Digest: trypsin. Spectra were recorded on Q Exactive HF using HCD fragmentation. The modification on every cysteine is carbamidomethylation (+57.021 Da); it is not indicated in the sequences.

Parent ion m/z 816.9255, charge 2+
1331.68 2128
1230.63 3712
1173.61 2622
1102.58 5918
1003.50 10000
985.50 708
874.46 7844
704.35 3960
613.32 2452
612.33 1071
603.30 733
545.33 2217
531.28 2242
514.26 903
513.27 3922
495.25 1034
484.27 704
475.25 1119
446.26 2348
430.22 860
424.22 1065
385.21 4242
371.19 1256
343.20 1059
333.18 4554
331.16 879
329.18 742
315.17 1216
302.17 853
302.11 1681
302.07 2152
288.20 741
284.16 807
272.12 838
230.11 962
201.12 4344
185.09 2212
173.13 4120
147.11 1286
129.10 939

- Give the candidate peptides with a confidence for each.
  SLTTGAVEGLTQDNVK
Est. probability: 99%

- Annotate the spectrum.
  y1-H2O at 129.10; y1 at 147.11; a2 at 173.13; b2 at 201.12; int(TQ) at 230.11; b3-H2O at 284.16; b3 at 302.17; int(TGAV) at 329.18; int(TTGA) at 331.16; y3-NH3 at 343.20; b4-H2O at 385.21; y4 at 475.25; b6-H2O at 513.27; b6 at 531.28; y5 at 603.30; b7-H2O at 612.33; y6 at 704.35; y8 at 874.46; y9-H2O at 985.50; y9 at 1003.50; y10 at 1102.58; y11 at 1173.61; y12 at 1230.63; y13 at 1331.68

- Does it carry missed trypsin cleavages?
  Missed sites: 0.